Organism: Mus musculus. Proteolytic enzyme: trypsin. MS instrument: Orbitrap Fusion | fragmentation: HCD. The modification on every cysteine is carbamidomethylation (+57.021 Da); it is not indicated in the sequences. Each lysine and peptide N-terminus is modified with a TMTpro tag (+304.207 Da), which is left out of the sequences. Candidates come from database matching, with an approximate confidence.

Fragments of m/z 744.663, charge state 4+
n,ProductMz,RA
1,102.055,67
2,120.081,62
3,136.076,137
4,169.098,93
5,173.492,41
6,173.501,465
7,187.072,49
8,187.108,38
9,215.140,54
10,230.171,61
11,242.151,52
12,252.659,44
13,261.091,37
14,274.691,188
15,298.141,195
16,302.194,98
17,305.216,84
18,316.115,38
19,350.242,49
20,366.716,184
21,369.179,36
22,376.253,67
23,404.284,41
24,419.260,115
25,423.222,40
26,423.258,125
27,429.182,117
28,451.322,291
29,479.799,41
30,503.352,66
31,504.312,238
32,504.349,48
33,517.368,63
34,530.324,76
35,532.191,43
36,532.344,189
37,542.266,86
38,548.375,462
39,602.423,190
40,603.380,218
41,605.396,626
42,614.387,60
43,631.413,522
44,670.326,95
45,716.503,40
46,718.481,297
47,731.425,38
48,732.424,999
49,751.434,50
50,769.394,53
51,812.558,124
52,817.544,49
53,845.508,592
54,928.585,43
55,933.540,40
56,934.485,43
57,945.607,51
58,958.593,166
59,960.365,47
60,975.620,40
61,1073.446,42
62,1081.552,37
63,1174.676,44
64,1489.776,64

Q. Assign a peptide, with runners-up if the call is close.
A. AQVEIITDGEEPAEMIQVLGPK, confident, 99%

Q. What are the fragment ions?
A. 451.322 -> y1; 548.375 -> y2; 274.691 -> y2++; 605.396 -> y3; 718.481 -> y4; 817.544 -> y5; 945.607 -> y6; 376.253 -> b1; 504.312 -> b2; 603.380 -> b3; 732.424 -> b4; 845.508 -> b5; 958.593 -> b6; 1174.676 -> b8; 1489.776 -> b11; 928.585 -> y6-NH3; 169.098 -> internal PA; 187.072 -> internal GE; 215.140 -> internal IT; 242.151 -> internal IQ; 261.091 -> internal EM; 298.141 -> internal EPA; 316.115 -> internal GEE; 429.182 -> internal PAEM; 542.266 -> internal PAEMI; 670.326 -> internal PAEMIQ; 102.055 -> imm E; 305.216 -> cleaved tag